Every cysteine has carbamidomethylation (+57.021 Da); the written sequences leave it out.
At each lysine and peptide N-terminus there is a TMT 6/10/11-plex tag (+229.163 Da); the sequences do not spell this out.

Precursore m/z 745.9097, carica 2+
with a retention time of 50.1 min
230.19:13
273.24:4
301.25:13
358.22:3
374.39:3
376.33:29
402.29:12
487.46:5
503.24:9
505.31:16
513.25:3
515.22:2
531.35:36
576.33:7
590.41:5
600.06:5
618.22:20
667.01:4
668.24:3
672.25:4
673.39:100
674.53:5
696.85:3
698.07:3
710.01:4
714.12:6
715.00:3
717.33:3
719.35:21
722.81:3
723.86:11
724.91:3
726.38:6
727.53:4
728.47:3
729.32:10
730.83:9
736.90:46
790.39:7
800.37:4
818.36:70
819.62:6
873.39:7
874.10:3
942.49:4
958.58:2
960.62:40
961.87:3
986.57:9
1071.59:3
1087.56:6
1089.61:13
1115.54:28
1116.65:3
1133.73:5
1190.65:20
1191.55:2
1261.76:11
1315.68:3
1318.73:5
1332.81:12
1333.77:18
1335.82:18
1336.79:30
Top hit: ATESEAPAEK (very high, 99%)
Theoretical neutral mass: 1489.8030 Da
Mass error: +1.2 ppm
Share of listed intensity explained: 69%
Cleavages seen: 8 of 9
Observed mass: 1489.805 Da
Residues whose order the peaks leave open: E5-A6
Labelled peaks: a1 273.24; b1 301.25; y1-H2O 358.22; a2 374.39; y1 376.33; b2 402.29; a3 503.24; y2 505.31; b3-H2O 513.25; b3 531.35; y3 576.33; a4 590.41; b4 618.22; y4 673.39; y4 13C 674.53; y5-H2O 726.38; b5-H2O 729.32; parent-H2O++ 736.90; b6-H2O 800.37; b6 818.36; y7-H2O 942.49; a8 958.58; y7 960.62; b8 986.57; y8-H2O 1071.59; a9 1087.56; y8 1089.61; b9 1115.54; b9 13C 1116.65; y9 1190.65; y9 13C 1191.55

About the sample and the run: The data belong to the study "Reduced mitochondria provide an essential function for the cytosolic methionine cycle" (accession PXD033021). Taxon: Paratrimastix pyriformis. Proteins were digested with trypsin. Mass spectrometer: Orbitrap Fusion. Fragmentation method: CID. The fragment scans are low resolution (about ±0.5 m/z).